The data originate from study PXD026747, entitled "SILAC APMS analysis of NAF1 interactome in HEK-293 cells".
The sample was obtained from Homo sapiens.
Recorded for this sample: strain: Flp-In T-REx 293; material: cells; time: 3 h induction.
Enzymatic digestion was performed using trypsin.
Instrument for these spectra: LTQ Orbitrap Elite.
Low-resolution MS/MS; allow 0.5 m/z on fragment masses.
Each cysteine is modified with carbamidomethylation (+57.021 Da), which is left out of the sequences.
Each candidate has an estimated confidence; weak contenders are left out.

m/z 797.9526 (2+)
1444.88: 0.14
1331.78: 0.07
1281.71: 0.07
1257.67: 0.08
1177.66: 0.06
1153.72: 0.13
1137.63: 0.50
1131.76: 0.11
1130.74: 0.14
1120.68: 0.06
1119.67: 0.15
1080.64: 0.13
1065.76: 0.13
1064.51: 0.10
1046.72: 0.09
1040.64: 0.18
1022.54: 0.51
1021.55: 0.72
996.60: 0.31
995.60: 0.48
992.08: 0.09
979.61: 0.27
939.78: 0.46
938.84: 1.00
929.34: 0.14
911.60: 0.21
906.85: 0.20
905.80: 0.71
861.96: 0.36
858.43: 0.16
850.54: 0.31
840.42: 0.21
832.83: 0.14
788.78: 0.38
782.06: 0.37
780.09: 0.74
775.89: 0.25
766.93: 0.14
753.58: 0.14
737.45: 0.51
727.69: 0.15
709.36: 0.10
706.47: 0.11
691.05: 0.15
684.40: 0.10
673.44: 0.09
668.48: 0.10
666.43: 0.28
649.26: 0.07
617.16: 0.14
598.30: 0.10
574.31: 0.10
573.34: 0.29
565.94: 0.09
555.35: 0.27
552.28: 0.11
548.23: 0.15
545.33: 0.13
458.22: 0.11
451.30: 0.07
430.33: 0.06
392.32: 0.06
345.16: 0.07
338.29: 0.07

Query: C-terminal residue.
Lysine (K).

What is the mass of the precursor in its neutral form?
Result 1593.891 Da; calc: (m/z − 1.00728) × 2.

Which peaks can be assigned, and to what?
m/z 392.32: y3
m/z 555.35: y4 or b5
m/z 666.43: b6-H2O
m/z 668.48: y5
m/z 684.40: b6
m/z 691.05: y11²⁺
m/z 788.78: precursor-H2O²⁺
m/z 911.60: y7
m/z 1040.64: y8 or b9
m/z 1153.72: y9
m/z 1281.71: y10
m/z 1331.78: b11
m/z 1444.88: b12

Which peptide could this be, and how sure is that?
#1 TIVQLENEIYQIK(+4.03) | 99%

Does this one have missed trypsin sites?
It has none.

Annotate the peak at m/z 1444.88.
Peak at m/z 1444.88, assigned b12: the first 12 residues (TIVQLENEIYQI), charge 1+.

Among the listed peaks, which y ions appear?
y3, y5, y7, y9, y10 and y11.